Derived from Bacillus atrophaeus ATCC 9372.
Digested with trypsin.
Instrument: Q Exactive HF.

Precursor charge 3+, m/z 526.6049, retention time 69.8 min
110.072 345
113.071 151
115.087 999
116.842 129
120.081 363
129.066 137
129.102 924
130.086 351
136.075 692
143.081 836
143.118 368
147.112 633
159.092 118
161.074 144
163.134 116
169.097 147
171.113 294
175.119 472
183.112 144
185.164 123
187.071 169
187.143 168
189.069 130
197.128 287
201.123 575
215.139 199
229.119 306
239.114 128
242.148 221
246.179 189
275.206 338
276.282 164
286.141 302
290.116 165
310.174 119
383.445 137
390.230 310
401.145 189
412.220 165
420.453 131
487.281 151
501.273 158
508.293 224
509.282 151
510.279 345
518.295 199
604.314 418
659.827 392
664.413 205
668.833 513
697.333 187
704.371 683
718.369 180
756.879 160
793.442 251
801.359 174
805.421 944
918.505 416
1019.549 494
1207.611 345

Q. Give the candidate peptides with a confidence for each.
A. AAVEGMTLTWQDKK
Certainty: 99%

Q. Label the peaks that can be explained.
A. {"a2": 115.09, "y1-H2O": 129.10, "y1-NH3": 130.09, "b2": 143.08, "int(AV-CO)": 143.12, "y1": 147.11, "Imm-W": 159.09, "int(GM-CO)": 161.07, "int(AV)": 171.11, "int(EG)": 187.07, "int(TL-CO)": 187.14, "int(GM)": 189.07, "int(TL-H2O)": 197.13, "int(VE-CO)": 201.12, "int(TL)": 215.14, "int(VE)": 229.12, "b3": 242.15, "y2": 275.21, "int(VEG)": 286.14, "int(GMT)": 290.12, "y3": 390.23, "y4-NH3": 501.27, "y8^2": 510.28, "y4": 518.30, "y10^2": 604.31, "y11-H2O^2": 659.83, "y11^2": 668.83, "y5": 704.37, "y12^2": 718.37, "y6": 805.42, "y7": 918.51, "y8": 1019.55, "y10": 1207.61}

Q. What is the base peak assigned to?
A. The m/z 115.087 peak is a2, meaning the first 2 residues (AA), charge 1+, minus CO.